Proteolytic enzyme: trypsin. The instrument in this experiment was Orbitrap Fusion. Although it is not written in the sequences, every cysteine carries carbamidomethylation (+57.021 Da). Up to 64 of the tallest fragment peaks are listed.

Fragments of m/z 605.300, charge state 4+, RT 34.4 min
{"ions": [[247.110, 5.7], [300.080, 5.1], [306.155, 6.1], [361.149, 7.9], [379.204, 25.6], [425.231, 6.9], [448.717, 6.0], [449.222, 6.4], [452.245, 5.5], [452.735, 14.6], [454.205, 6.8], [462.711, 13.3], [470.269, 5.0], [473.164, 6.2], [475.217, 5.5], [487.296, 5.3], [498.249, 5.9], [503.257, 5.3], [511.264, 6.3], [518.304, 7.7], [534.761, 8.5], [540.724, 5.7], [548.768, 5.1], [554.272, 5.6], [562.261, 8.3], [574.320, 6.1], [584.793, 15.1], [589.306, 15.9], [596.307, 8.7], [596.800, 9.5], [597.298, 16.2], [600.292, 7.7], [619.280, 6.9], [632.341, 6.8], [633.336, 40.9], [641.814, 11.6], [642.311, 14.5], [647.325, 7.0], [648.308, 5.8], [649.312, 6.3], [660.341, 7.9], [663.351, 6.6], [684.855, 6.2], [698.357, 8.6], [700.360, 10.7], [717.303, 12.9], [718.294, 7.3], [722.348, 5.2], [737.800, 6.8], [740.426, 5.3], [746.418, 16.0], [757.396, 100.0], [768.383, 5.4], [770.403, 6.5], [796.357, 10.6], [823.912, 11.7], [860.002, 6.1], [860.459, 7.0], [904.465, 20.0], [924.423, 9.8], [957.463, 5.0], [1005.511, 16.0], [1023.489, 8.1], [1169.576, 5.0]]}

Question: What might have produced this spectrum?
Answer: FENYKNQVLNYTFPAHFTGK
ID confidence: almost certain
Alternatives: none in contention

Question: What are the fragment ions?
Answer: y4 (452.25), y5 (589.31), y6 (660.34), y7 (757.40), y7^2 (379.20), y8 (904.47), y8^2 (452.74), y9 (1005.51), y9^2 (503.26), y10^2 (584.79), y11^2 (641.81), y12^2 (698.36), b6 (796.36), b7 (924.42), b7^2 (462.71), b8 (1023.49), b7-NH3^2 (454.21), PAH internal (306.16), KNQV internal (470.27), PAHFT internal (554.27), y11^2 M+1 (642.31)

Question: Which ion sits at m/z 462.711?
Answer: The signal at m/z 462.711 corresponds to b7^2, namely the first 7 residues (FENYKNQ), charge 2+.